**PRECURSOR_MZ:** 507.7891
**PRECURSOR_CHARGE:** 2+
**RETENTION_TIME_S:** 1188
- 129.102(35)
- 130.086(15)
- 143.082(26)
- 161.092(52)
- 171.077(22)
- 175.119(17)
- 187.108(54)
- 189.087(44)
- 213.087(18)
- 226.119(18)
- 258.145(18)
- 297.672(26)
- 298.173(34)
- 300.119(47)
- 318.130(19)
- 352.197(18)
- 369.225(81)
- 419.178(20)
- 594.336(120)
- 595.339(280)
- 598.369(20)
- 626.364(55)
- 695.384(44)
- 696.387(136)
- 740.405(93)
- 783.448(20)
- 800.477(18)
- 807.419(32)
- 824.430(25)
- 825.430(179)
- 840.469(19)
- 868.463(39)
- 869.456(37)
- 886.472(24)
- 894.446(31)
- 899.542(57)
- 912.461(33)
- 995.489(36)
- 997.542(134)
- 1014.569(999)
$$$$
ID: DVARAINQK, 0.90
PTMs: none
Elemental formula: C42H75N15O14
Calculated monoisotopic mass: 1013.5618 Da
Precursor mass error: +1.8 ppm
Backbone bonds with an ion: 5 of 8
Protein match: Vacuolar protein sorting-associated protein 16 homolog (VPS16, Q9H269)
Order taken from the database: A3-I6
Assigned peaks: y1-18 (129.102), y1-17 (130.086), a2 (187.108), a3 (258.145), a6 (598.369), b6 (626.364), b7 (740.405), y7-17 (783.448), y7 (800.477), a8 (840.469), b8 (868.463), y8 (899.542), parent (1014.569)
Likely interfering peptide: TSETPQPPR, 2+, precursor 506.76. Ions: y1 (175.119), b2 (189.087), b3 (318.130), y3 (369.225), b4 (419.178), y5 (594.336), y6 (695.384), y7 (824.430)

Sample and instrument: Origin (species): Homo sapiens. Recorded for this sample: material: primary tumor tissue (colon); clinical group: colorectal adenocarcinoma; extract: HLA class I peptides (W6/32 immunoprecipitation). Digestion: none; peptides measured without protease treatment. Spectra were acquired on Orbitrap Ascend.